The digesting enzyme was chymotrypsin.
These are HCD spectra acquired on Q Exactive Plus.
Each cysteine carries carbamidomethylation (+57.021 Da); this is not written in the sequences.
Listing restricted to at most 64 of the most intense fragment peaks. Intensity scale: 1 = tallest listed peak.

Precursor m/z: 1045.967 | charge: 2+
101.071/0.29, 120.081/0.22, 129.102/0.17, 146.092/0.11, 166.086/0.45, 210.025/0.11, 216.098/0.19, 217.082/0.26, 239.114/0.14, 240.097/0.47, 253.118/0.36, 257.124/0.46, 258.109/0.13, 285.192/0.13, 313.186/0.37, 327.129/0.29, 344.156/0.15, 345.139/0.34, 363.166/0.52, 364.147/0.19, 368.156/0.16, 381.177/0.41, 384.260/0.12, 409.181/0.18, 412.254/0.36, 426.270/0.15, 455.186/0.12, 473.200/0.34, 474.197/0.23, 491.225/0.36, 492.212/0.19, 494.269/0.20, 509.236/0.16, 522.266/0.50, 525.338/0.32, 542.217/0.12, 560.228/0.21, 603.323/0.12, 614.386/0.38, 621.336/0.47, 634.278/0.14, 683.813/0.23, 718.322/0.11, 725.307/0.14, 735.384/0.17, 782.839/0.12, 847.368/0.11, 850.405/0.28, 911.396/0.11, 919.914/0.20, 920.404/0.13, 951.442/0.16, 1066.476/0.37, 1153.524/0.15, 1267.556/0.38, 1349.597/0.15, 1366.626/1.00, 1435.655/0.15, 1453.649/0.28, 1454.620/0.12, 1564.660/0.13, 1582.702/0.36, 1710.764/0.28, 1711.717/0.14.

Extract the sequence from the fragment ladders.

The precursor sits at m/z 1045.967 with charge 2+, so the neutral mass is 2089.919 Da.

y series (read from the C-terminus; start 19.018, water plus a proton):
y1 166.086: +147.068 = F
y2 253.118: +87.032 = S
y3 381.177: +128.059 = Q
y4 509.236: +128.059 = Q
y6 725.307: +216.071 = a gap that may be D + T, or E + S (this step gives no order)
Gap between the last y ion and the whole peptide (MH+): 1365.62 = residues left unassigned

b series | from N-terminus | start H+ (1.007):
b? 409.181: +408.174 = residues left unassigned
b? 522.266: +113.085 = L/I
b? 621.336: +99.070 = V
b? 735.384: +114.048 = N
b? 850.405: +115.021 = D
b? 951.442: +101.037 = T
b? 1066.476: +115.034 = D
b? 1153.524: +87.048 = S
b? 1267.556: +114.032 = N
b? 1366.626: +99.070 = V
b? 1453.649: +87.023 = S
b? 1582.702: +129.053 = E
b? 1710.764: +128.062 = Q
From the last b ion to the whole peptide (MH+ - H2O): 362.15 = residues left unassigned

From these steps alone: [gap 408.174]LVNDTDSNVSEQQSF. Leu and Ile weigh the same, so both are written L.

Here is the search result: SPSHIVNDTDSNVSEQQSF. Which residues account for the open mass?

- SPSH: calculated 408.176, observed 408.174
Whole peptide: calculated 2089.919 Da, measured 2089.919.

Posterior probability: 99%
Labelled peaks: 101.071 (imm. Q), 120.081 (imm. F), 166.086 (y1), 216.098 (int. QS), 217.082 (int. DT), 240.097 (int. EQ-H2O), 253.118 (y2), 257.124 (int. QQ), 258.109 (int. EQ), 327.129 (int. SEQ-H2O), 344.156 (int. QQS), 345.139 (int. SEQ), 363.166 (y3-H2O), 364.147 (y3-NH3), 381.177 (y3), 409.181 (b4), 473.200 (int. SEQQ), 491.225 (y4-H2O), 492.212 (y4-NH3), 494.269 (a5), 509.236 (y4), 522.266 (b5), 603.323 (b6-H2O), 621.336 (b6), 634.278 (b12(2+)), 683.813 (b13(2+)), 718.322 (b14-H2O(2+)), 725.307 (y6), 735.384 (b7), 782.839 (b15-H2O(2+)), 847.368 (b16-NH3(2+)), 850.405 (b8), 911.396 (b17-NH3(2+)), 919.914 (b17(2+)), 920.404 (y8-H2O), 951.442 (b9), 1066.476 (b10), 1153.524 (b11), 1267.556 (b12), 1349.597 (b13-NH3), 1366.626 (b13), 1435.655 (b14-H2O), 1453.649 (b14), 1564.660 (b15-H2O), 1582.702 (b15), 1710.764 (b16)